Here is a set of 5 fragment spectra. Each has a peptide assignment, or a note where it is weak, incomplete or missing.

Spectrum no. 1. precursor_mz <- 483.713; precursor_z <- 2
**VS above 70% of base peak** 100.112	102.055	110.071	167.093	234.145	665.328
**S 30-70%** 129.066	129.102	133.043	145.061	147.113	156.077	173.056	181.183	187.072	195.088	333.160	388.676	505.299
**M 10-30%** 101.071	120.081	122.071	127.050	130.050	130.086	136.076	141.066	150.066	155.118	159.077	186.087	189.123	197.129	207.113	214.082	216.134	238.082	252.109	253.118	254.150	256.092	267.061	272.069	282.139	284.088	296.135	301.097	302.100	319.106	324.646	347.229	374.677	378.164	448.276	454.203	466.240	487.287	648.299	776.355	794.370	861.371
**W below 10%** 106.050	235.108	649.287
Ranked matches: {"DGEC[+57.0215]GTLSK": "99%"}
Modifications: carbamidomethylation on C4; Bonds covered: 7 of 8; Protein's organism: Homo sapiens; Neutral mass: 965.411 Da; Order taken from the database: D1-G2
Peak identities: {"y1": 147.113, "y2": 234.145, "y3": 347.229, "y4": 448.276, "y5": 505.299, "y6": 665.328, "y7": 794.370, "b2": 173.056, "b3": 302.100, "y1-H2O": 129.102, "y1-NH3": 130.086, "y2-H2O": 216.134, "y5-H2O": 487.287, "y6-NH3": 648.299, "y7-H2O": 776.355, "b3-H2O": 284.088, "a2": 145.061, "int C[+57.0215]GT-H2O": 301.097, "int C[+57.0215]GT": 319.106, "immonium E": 102.055, "immonium C(cam)": 133.043}

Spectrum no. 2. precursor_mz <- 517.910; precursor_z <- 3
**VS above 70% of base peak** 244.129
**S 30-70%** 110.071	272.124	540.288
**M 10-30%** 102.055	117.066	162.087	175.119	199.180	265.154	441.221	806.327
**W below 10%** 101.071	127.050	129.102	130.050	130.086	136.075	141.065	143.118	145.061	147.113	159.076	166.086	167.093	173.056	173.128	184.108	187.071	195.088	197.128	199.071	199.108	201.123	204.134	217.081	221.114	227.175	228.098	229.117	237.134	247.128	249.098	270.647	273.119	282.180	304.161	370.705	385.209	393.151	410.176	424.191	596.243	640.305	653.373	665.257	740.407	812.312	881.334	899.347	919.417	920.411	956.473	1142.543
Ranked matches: {"[+57.0215]-SQHGESESIVHER": "85%"}
Modifications: carbamidomethylation on the N-terminus; Bonds covered: 10 of 12; Protein's organism: Homo sapiens; Neutral mass: 1550.708 Da; Order taken from the database: G4-E5, S6-E7
Peak identities: {"y1": 175.119, "y2": 304.161, "y3": 441.221, "y3 2+": 221.114, "y4": 540.288, "y4 2+": 270.647, "y5": 653.373, "y6": 740.407, "y6 2+": 370.705, "y8": 956.473, "y10": 1142.543, "y11 2+": 640.305, "b1": 145.061, "b2": 273.119, "b3": 410.176, "b5": 596.243, "b7": 812.312, "b8": 899.347, "y3-NH3": 424.191, "b3-NH3": 393.151, "b6-H2O": 665.257, "b8-H2O": 881.334, "a1": 117.066, "immonium Q": 101.071, "immonium E": 102.055, "immonium H": 110.071}

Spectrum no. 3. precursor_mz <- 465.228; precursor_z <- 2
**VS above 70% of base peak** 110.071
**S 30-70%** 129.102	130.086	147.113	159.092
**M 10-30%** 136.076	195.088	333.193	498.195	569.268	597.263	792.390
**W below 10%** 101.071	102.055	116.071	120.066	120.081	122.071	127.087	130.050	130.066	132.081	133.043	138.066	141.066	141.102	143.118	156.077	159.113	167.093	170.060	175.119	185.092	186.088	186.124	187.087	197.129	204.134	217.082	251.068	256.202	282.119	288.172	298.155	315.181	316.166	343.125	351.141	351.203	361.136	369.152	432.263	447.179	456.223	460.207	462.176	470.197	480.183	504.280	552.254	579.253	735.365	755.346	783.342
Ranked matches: {"HGSSQ[+0.9840]VWK": "99%"}
Modifications: deamidation on Q5; Bonds covered: 7 of 7; Protein's organism: Homo sapiens; Neutral mass: 928.441 Da; Order taken from the database: none
Peak identities: {"y1": 147.113, "y2": 333.193, "y3": 432.263, "y6": 735.365, "y7": 792.390, "b2": 195.088, "b3": 282.119, "b4": 369.152, "b5": 498.195, "b6": 597.263, "b7": 783.342, "y1-H2O": 129.102, "y1-NH3": 130.086, "y2-H2O": 315.181, "y2-NH3": 316.166, "b4-H2O": 351.141, "b5-H2O": 480.183, "b6-H2O": 579.253, "a2": 167.093, "a5": 470.197, "a6": 569.268, "a7": 755.346, "precursor-H2O 2+": 456.223, "int SQ[+0.9840]": 217.082, "int GSSQ[+0.9840]": 361.136, "immonium H": 110.071, "immonium W": 159.092}

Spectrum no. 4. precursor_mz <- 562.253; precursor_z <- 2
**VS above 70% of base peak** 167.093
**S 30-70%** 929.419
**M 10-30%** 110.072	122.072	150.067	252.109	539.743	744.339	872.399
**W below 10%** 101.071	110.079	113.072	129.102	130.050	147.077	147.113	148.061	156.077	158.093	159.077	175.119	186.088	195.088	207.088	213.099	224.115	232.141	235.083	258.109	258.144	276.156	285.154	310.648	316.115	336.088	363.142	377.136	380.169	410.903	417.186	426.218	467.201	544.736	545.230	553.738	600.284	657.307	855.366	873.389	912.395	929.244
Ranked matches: {"H[+57.0215]GQSGSSGHGR": "55%", "[+57.0215]-HGQSGSSGHGR": "35%"}
The peaks do not settle the modification site.
Protein's organism: Homo sapiens; Neutral mass: 1122.491 Da
Peak identities (top candidate): {"y1": 175.119, "y2": 232.141, "y4": 426.218, "y6": 600.284, "y7": 657.307, "y8": 744.339, "y9": 872.399, "y10": 929.419, "b2": 252.109, "b3": 380.169, "b4": 467.201, "y1-NH3": 158.093, "y9-NH3": 855.366, "y10-NH3": 912.395, "b3-NH3": 363.142, "a1": 167.093, "a2": 224.115, "precursor-NH3 2+": 553.738, "int GQ": 186.088, "int GH": 195.088, "immonium Q": 101.071, "immonium H": 110.072}

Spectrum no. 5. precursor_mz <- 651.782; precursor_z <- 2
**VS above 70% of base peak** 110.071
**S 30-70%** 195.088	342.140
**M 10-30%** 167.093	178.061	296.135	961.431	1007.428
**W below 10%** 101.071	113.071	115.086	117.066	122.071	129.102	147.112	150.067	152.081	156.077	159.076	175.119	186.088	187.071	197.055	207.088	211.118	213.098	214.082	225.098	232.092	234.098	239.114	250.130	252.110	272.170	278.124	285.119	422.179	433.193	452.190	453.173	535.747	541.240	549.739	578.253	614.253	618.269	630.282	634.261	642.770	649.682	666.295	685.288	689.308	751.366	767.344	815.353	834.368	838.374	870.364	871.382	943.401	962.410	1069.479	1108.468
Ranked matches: {"GHTHGQAGSQHGE": "99%"}
Modifications: none; Bonds covered: 8 of 12; Protein's organism: Homo sapiens; Neutral mass: 1301.549 Da; Order taken from the database: G1-H2, G5-Q6, G8-Q10
Peak identities: {"y3": 342.140, "y6": 614.253, "y7": 685.288, "y9": 870.364, "y10": 1007.428, "y11": 1108.468, "b2": 195.088, "b3": 296.135, "b4": 433.193, "b6": 618.269, "b7": 689.308, "b10": 961.431, "b11 2+": 549.739, "b12 2+": 578.253, "y2-H2O": 187.071, "y4-H2O": 452.190, "y4-NH3": 453.173, "b3-H2O": 278.124, "b9-H2O": 815.353, "b10-H2O": 943.401, "b11-NH3 2+": 541.240, "a2": 167.093, "precursor-H2O 2+": 642.770, "int GQ": 186.088, "int HT-CO": 211.118, "int HT": 239.114, "immonium Q": 101.071, "immonium H": 110.071}

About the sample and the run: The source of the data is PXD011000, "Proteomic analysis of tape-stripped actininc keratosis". The sample was prepared from Homo sapiens. enzyme=trypsin. The measurements used Q Exactive as the mass spectrometer and HCD for fragmentation.